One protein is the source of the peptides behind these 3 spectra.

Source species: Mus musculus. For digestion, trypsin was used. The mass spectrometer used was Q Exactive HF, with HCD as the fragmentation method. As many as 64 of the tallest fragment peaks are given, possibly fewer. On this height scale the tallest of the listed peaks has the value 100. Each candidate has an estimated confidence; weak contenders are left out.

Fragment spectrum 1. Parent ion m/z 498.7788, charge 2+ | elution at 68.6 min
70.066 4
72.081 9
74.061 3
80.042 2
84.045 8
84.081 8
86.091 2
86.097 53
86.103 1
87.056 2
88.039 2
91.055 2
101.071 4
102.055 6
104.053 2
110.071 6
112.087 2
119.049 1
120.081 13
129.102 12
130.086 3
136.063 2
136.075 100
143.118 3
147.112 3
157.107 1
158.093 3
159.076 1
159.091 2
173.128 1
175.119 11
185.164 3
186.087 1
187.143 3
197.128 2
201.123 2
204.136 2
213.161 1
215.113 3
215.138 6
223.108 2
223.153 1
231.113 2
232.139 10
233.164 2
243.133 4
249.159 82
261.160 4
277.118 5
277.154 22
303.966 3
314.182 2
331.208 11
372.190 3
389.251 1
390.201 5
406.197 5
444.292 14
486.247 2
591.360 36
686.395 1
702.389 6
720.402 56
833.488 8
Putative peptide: YLEFLVGR (prob. 0.99)
Peak annotations:
136.075 imm Y
249.159 a2
720.402 y6
86.097 imm L/I
591.360 y5
277.154 b2
444.292 y4
120.081 imm F
331.208 y3
175.119 y1
232.139 y2
72.081 imm V
833.488 y7
84.045 imm E-H2O
702.389 y6-H2O
215.138 int. LE-CO
102.055 imm E
390.201 int. LEF
406.197 b3
277.118 int. EF
243.133 int. LE
261.160 int. FL
215.113 y2-NH3
158.093 y1-NH3
372.190 int. LEF-H2O
185.164 int. LV-CO
314.182 y3-NH3
233.164 int. FL-CO
112.087 imm R-NH3
213.161 int. LV
157.107 y1-H2O

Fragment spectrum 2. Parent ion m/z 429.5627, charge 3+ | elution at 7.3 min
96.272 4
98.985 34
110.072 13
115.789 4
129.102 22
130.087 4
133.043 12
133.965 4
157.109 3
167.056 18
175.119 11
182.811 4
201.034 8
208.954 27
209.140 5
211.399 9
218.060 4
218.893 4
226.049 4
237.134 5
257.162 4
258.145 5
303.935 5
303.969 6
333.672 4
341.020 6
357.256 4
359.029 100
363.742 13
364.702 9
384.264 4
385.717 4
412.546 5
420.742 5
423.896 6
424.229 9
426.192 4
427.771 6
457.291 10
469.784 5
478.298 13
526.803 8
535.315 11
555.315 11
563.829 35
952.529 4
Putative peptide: C[+57.0215]GNTQLRPGKR (prob. 0.99)
Peak annotations:
563.829 y10++
478.298 y8++
363.742 y6++
133.043 a1
555.315 y10-NH3++
535.315 y9++
175.119 y1
457.291 y4
526.803 y9-NH3++
427.771 y7++
469.784 y8-NH3++
218.060 b2
157.109 y1-H2O

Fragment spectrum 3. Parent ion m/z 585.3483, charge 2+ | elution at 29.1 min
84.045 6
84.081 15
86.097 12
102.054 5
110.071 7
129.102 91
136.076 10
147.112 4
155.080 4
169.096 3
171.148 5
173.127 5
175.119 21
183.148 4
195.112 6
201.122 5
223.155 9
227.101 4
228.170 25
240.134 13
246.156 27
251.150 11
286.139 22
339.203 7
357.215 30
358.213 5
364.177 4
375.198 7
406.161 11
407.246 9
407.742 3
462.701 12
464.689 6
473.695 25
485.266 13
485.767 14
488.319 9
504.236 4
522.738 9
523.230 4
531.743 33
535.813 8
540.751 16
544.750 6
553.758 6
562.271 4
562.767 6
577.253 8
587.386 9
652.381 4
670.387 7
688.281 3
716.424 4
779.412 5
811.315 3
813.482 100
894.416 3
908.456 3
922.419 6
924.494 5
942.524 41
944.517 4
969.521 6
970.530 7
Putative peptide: VKEPEVTIVR (prob. 0.99)
Peak annotations:
813.482 y7
942.524 y8
357.215 b3
228.170 b2
175.119 y1
84.081 imm K-NH3
86.097 imm L/I
407.246 y7++
587.386 y5
488.319 y4
535.813 y9++
339.203 b3-H2O
84.045 imm E-H2O
102.054 imm E
716.424 y6

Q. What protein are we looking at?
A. Obscurin (Obscn, A2AAJ9).